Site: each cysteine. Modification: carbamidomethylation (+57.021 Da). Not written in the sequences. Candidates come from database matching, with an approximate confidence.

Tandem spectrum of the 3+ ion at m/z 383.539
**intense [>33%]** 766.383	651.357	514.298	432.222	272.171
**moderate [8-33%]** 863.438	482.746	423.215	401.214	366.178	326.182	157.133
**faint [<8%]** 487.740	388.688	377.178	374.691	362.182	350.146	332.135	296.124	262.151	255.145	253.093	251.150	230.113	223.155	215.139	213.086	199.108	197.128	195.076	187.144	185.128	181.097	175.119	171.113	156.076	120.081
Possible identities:
- AITPDHLEPR (0.99)
PTMs: none
Explained intensity: 93%
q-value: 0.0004
Cleavage: one end was not made by the enzyme
Residues whose order the peaks leave open: A1-I2
Annotation: 157.133 = a2; 171.113 = int TP-CO; 175.119 = y1; 181.097 = int TP-H2O; 185.128 = b2; 187.144 = int IT-CO; 197.128 = int IT-H2O; 199.108 = int TP; 213.086 = int PD; 215.139 = int IT; 223.155 = int HL-CO; 251.150 = int HL; 253.093 = int DH; 255.145 = y2-NH3; 272.171 = y2; 326.182 = y5++; 350.146 = int PDH; 366.178 = int DHL; 374.691 = y6-H2O++; 401.214 = y3; 423.215 = y7-H2O++; 432.222 = y7++; 482.746 = y8++; 514.298 = y4; 651.357 = y5; 766.383 = y6; 863.438 = y7

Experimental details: Sample origin: Homo sapiens. Sample conditions: clinical group: ovarian cancer metastasis; extract: ECM enrichment, urea solubilization, trypsin digest. The enzyme used for digestion was trypsin. Acquired on Q Exactive.